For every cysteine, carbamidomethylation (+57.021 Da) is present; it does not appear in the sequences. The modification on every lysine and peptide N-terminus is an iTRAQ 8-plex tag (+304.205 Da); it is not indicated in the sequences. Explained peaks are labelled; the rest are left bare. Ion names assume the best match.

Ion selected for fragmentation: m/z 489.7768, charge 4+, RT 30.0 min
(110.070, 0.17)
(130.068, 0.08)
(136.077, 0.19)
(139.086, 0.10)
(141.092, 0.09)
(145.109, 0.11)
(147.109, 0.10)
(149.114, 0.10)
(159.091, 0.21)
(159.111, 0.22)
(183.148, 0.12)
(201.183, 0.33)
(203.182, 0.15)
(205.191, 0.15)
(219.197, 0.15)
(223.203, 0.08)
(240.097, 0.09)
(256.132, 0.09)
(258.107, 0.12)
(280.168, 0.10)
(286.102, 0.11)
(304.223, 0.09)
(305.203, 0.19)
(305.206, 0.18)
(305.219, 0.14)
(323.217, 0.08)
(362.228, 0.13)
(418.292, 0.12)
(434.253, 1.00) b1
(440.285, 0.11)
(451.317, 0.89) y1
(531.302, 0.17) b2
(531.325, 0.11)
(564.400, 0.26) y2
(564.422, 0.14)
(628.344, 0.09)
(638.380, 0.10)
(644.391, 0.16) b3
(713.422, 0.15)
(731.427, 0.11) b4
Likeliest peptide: EPISVSSEQMLK (confident, 99%)
PTMs: only the fixed ones
Mass error: -4.0 ppm
Intensity explained: 37%
Bonds covered: 6 of 11
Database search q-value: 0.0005
Source protein: Carbonic anhydrase (CA2, A0ABI7XXQ5)
Protein positions: 216-227
Protein's organism: Felis catus

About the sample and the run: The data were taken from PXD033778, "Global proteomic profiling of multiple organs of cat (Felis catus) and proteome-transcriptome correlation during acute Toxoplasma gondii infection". The biological material was derived from Felis catus. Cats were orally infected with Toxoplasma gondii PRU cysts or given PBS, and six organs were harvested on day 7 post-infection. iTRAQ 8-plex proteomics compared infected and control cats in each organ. Sample details: time: 7 days post-infection. Cleaved with trypsin. These spectra were measured on TripleTOF 5600.